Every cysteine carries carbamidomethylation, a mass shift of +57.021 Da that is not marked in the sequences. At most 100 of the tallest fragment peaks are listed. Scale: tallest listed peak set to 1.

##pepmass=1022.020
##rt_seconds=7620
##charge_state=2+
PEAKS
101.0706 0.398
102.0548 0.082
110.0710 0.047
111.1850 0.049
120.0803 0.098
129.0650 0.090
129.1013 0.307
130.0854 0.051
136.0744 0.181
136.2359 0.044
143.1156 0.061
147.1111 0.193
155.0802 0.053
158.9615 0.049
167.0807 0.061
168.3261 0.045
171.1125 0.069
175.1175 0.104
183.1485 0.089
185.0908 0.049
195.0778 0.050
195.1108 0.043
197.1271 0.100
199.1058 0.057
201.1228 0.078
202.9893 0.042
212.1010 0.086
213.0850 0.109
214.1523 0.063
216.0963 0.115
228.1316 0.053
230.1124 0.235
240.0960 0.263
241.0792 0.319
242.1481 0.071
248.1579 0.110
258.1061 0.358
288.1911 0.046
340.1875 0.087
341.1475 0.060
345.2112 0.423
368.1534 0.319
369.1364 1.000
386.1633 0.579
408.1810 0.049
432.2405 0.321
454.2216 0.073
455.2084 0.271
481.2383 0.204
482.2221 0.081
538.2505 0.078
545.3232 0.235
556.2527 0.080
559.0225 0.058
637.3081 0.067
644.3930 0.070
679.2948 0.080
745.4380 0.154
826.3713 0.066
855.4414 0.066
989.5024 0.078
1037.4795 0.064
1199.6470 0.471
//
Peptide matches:
  QEQINTEPLEDTVLSPTK via the M+1 peak, probability 90%
Modified residues: none; Elemental formula: C87H144N22O34; Monoisotopic mass: 2041.0215 Da; Cleavages seen: 11 of 17; Protein match: DNA-directed RNA polymerase I subunit RPA34 (POLR1G, O15446); Location: 271-288; Observed mass: 2042.025 Da (M+1 peak); Residues whose order the peaks leave open: Q1-E2, I4-E7, P8-L9, E10-D11
Ions assigned:
| m/z | ion |
|---|---|
| 101.0706 | a1 |
| 102.0548 | immonium E |
| 129.1013 | y1-H2O |
| 130.0854 | y1-NH3 |
| 147.1111 | y1 |
| 167.0807 | internal SP-H2O |
| 171.1125 | internal PT-CO |
| 185.0908 | internal SP |
| 199.1058 | internal PT |
| 201.1228 | internal TV |
| 214.1523 | internal QI-CO |
| 216.0963 | internal NT |
| 228.1316 | internal IN |
| 230.1124 | a2 |
| 240.0960 | b2-H2O |
| 241.0792 | b2-NH3 |
| 242.1481 | internal QI |
| 248.1579 | y2 |
| 258.1061 | b2 |
| 345.2112 | y3 |
| 368.1534 | b3-H2O |
| 369.1364 | b3-NH3 |
| 386.1633 | b3 |
| 432.2405 | y4 |
| 455.2084 | internal PLED |
| 481.2383 | b4-H2O |
| 482.2221 | b4-NH3 |
| 545.3232 | y5 |
| 556.2527 | internal PLEDT |
| 644.3930 | y6 |
| 745.4380 | y7 |
| 989.5024 | y9 |
| 1199.6470 | y11 |

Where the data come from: The sample was sourced from Homo sapiens. The sample: strain: HUVEC (primary human umbilical vein endothelial cells); material: endothelial cells; treatment: interleukin 1-beta; extract: nuclear protein fraction; method: label-free DDA, Q Exactive. The protease used was trypsin. Fragmentation type: HCD.